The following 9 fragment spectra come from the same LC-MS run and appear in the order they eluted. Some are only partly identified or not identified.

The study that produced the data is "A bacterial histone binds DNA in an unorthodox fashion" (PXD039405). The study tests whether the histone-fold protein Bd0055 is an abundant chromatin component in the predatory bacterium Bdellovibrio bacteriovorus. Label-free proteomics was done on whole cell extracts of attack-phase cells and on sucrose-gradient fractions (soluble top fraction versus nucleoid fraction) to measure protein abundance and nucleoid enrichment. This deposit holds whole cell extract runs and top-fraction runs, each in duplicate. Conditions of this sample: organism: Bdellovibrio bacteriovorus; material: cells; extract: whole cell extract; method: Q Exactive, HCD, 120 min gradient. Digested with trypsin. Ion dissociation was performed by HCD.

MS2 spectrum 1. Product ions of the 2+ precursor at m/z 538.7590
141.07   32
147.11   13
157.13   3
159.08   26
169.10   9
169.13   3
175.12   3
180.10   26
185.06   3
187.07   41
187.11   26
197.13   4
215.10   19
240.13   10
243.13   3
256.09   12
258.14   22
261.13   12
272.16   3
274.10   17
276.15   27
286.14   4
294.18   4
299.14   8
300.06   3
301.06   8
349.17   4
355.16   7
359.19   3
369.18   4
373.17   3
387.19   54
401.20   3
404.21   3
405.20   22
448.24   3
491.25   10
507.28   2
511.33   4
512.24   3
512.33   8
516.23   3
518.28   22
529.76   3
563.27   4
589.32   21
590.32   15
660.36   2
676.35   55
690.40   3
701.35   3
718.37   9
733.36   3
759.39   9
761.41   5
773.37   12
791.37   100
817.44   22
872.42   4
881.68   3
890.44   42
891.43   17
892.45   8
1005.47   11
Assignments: 147.11 [y1] | 276.15 [y2] | 405.20 [y3] | 518.28 [y4] | 589.32 [y5] | 676.35 [y6] | 791.37 [y7] | 890.44 [y8] | 1005.47 [y9] | 187.07 [b2] | 286.14 [b3] | 387.19 [y3-H2O] | 773.37 [y7-H2O] | 872.42 [y8-H2O] | 159.08 [a2] | 258.14 [a3] | 187.11 [internal DV-CO] | 215.10 [internal DV] | 243.13 [internal IE] | 256.09 [internal DSA-H2O] | 272.16 [internal SAI] | 274.10 [internal DSA] | 373.17 [internal VDSA] | 401.20 [internal SAIE]
ID: ADVDSAIEEK
Conf.: 99%
Bond coverage: 9 of 9
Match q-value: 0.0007
Peptide ends: one end was not made by the enzyme

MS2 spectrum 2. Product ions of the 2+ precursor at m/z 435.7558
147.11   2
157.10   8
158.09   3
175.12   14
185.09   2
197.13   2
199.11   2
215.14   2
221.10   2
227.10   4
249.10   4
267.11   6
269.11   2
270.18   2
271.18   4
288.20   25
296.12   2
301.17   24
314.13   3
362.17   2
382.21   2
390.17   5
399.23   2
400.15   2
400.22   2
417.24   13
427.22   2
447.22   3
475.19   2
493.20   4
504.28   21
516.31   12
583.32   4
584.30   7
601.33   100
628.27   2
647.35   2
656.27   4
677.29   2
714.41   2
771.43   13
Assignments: 175.12 [y1] | 288.20 [y2] | 417.24 [y3] | 504.28 [y4] | 601.33 [y5] | 301.17 [y5++] | 714.41 [y6] | 771.43 [y7] | 157.10 [b2] | 270.18 [b3] | 158.09 [y1-NH3] | 271.18 [y2-NH3] | 399.23 [y3-H2O] | 400.22 [y3-NH3] | 583.32 [y5-H2O] | 584.30 [y5-NH3] | 185.09 [internal PS] | 296.12 [internal PSE-H2O] | 314.13 [internal PSE] | 427.22 [internal IPSE]
ID: VGIPSELR
Conf.: 99%
Bond coverage: 7 of 7
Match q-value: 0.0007
Peptide ends: one end was not made by the enzyme

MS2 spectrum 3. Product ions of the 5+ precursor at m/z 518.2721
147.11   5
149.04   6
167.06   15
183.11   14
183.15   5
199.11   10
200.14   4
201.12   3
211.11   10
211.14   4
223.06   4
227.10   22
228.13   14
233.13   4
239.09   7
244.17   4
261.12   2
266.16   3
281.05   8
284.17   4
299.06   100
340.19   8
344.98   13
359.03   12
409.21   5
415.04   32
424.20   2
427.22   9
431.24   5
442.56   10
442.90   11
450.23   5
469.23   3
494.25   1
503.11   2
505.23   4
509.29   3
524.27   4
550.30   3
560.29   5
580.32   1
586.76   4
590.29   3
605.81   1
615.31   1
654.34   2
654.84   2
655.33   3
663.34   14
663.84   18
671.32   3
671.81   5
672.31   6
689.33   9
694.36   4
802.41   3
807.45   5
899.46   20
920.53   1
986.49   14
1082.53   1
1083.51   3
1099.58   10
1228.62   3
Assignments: 147.11 [y1] | 244.17 [y2] | 580.32 [y5] | 694.36 [y6] | 807.45 [y7] | 920.53 [y8] | 509.29 [y9++] | 261.12 [b2] | 505.23 [b8++] | 586.76 [b9++] | 671.81 [b11++] | 233.13 [a2]
ID: YPPVHYHDYLGLNPLLNAQHPK as its M+1 isotope
Conf.: 90%
Bond coverage: 11 of 21
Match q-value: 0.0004

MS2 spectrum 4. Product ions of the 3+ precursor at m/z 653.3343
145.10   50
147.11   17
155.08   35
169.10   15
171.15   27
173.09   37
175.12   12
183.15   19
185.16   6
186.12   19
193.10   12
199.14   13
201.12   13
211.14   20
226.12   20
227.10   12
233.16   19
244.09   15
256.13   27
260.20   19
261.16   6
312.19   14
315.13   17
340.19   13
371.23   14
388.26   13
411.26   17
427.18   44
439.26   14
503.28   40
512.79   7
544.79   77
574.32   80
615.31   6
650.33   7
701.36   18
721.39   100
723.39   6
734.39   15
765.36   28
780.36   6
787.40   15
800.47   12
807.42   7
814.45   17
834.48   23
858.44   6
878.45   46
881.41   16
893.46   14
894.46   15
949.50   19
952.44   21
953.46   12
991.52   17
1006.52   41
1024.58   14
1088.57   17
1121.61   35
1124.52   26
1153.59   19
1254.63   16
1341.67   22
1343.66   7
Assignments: 147.11 [y1] | 260.20 [y2] | 388.26 [y3] | 503.28 [y4] | 574.32 [y5] | 721.39 [y6] | 834.48 [y7] | 949.50 [y8] | 1006.52 [y9] | 1153.59 [y10] | 1254.63 [y11] | 1341.67 [y12] | 807.42 [y14++] | 893.46 [y16++] | 173.09 [b2] | 1124.52 [b11] | 371.23 [y3-NH3] | 155.08 [b2-H2O] | 226.12 [b3-H2O] | 787.40 [b8-H2O] | 145.10 [a2] | 233.16 [internal LF-CO] | 244.09 [internal DQ] | 261.16 [internal LF] | 315.13 [internal ADQ]
ID: ATATSK[+57.0215]STFGDLFADQLK
Conf.: 75%

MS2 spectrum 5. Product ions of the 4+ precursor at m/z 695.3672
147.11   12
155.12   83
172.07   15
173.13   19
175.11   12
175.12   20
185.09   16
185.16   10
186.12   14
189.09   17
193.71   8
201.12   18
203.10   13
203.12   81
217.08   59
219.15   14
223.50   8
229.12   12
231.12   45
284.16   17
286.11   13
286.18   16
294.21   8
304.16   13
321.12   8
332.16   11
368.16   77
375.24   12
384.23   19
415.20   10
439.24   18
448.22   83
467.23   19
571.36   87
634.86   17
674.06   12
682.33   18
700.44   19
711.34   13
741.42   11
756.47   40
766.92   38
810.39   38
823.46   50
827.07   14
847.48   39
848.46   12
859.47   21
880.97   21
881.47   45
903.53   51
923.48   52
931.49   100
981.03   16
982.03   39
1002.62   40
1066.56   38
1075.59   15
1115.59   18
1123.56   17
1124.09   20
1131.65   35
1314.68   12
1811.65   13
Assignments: 175.12 [y1] | 375.24 [y3] | 571.36 [y5] | 286.18 [y5++] | 756.47 [y7] | 903.53 [y8] | 1002.62 [y9] | 1131.65 [y10] | 634.86 [y11++] | 766.92 [y13++] | 823.46 [y14++] | 880.97 [y15++] | 931.49 [y16++] | 981.03 [y17++] | 1066.56 [y19++] | 231.12 [b2] | 332.16 [b3] | 415.20 [b4-H2O] | 203.12 [a2] | 304.16 [a3] | 172.07 [internal NG] | 173.13 [internal TV-CO] | 175.11 [internal TT-CO] | 185.09 [internal TT-H2O] | 186.12 [internal GK] | 189.09 [internal TD-CO] | 201.12 [internal TV] | 203.10 [internal TT] | 217.08 [internal TD] | 229.12 [internal DI] | 284.16 [internal PVS] | 286.11 [internal NGN] | 881.47 [y15++ M+1]
ID: VMTTVNGNVTDITYHEVFGKPVSIR as its M+1 isotope
Conf.: 65%
Other contenders: VMTTVN[+0.9840]GNVTDITYHEVFGKPVSIR - 20%
Deamidation and a 13C precursor both add about 1 Da.

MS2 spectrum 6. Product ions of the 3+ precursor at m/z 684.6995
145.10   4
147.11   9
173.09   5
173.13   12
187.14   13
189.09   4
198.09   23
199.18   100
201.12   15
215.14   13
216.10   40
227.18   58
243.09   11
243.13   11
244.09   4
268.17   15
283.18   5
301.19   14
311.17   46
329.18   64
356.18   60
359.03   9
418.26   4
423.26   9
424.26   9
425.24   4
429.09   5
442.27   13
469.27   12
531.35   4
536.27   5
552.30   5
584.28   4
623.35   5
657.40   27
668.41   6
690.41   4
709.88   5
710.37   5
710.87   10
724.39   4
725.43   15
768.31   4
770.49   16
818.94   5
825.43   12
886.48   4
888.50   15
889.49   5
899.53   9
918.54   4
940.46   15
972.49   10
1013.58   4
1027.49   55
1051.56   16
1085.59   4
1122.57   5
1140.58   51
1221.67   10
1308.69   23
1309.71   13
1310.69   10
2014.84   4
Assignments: 147.11 [y1] | 418.26 [y4] | 531.35 [y5] | 668.41 [y6] | 725.43 [y7] | 888.50 [y8] | 1051.56 [y9] | 1221.67 [y11] | 1308.69 [y12] | 818.94 [y15++] | 173.09 [b2] | 201.12 [y4-NH3++] | 709.88 [y13-H2O++] | 710.37 [y13-NH3++] | 268.17 [b3-H2O] | 145.10 [a2] | 710.87 [y13-NH3++ M+1]
ID: ATIESIQSGLYYGHLGTIK as its M+1 isotope
Conf.: 99%
Bond coverage: 11 of 18
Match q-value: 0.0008

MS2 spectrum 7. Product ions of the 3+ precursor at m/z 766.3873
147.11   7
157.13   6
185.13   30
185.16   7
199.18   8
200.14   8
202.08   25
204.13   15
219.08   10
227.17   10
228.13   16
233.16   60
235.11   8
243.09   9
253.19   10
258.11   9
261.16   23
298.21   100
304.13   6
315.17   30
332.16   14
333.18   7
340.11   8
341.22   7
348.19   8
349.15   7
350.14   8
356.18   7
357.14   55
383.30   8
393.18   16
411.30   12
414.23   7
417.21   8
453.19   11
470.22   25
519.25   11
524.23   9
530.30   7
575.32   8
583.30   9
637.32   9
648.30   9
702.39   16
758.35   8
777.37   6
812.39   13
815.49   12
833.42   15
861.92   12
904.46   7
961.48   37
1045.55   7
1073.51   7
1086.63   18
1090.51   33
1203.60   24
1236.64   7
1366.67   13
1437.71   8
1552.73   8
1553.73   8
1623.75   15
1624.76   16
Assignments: 147.11 [y1] | 204.13 [y2] | 333.18 [y3] | 519.25 [y4] | 648.30 [y5] | 833.42 [y6] | 417.21 [y6++] | 904.46 [y7] | 961.48 [y8] | 1090.51 [y9] | 1203.60 [y10] | 1366.67 [y11] | 1437.71 [y12] | 1552.73 [y13] | 1623.75 [y14] | 812.39 [y14++] | 861.92 [y15++] | 261.16 [b2] | 348.19 [b3] | 575.32 [b5] | 315.17 [y3-H2O] | 233.16 [a2] | 258.11 [internal ADA] | 349.15 [internal FSN] | 350.14 [internal DAY] | 414.23 [internal SNLV] | 1553.73 [y13 M+1] | 1624.76 [y14 M+1]
ID: LFSNLVADAYLEGAK[+57.0215]EWEGK
Conf.: 90%
Bond coverage: 17 of 19
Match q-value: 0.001

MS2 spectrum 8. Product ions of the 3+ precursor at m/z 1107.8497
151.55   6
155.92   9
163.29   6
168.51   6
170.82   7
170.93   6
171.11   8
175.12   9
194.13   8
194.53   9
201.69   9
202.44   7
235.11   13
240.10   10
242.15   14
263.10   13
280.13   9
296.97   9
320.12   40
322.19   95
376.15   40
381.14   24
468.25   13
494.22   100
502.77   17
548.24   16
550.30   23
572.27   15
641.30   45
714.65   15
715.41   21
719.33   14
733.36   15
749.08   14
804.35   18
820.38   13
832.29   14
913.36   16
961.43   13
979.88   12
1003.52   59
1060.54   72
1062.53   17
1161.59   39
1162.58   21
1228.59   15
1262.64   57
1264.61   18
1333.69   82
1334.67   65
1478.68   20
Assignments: 175.12 [y1] | 322.19 [y2] | 550.30 [y4] | 1003.52 [y8] | 1060.54 [y9] | 1161.59 [y10] | 1262.64 [y11] | 1333.69 [y12] | 263.10 [b2] | 320.12 [b3] | 548.24 [b5] | 913.36 [b8] | 235.11 [a2] | 171.11 [internal GL] | 242.15 [internal QL] | 376.15 [internal PYD]
ID: DFGLDDSYPYDTLEQNIATTGPQLDLDFR as its M+2 isotope
Conf.: 90%
Bond coverage: 12 of 28
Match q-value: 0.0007

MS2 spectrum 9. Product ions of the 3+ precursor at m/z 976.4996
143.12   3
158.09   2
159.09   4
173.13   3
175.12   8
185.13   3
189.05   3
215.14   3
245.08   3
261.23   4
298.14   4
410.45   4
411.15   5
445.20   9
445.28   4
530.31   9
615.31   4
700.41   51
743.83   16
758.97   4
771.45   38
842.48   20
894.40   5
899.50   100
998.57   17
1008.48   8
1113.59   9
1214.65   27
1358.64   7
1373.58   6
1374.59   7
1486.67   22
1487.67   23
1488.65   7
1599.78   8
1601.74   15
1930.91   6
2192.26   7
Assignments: 175.12 [y1] | 530.31 [y4] | 700.41 [y6] | 771.45 [y7] | 842.48 [y8] | 899.50 [y9] | 998.57 [y10] | 1113.59 [y11] | 1214.65 [y12] | 445.20 [b4] | 1008.48 [b8] | 1486.67 [b11] | 743.83 [b11++] | 158.09 [y1-NH3] | 298.14 [b3-H2O] | 173.13 [a2] | 215.14 [internal LT] | 245.08 [internal DE] | 159.09 [immonium W] | 1487.67 [b11 M+1]
ID: ISDELMYRWYELLTDVGAAGLNQLR as its M+1 isotope
Conf.: 99%
Bond coverage: 12 of 24
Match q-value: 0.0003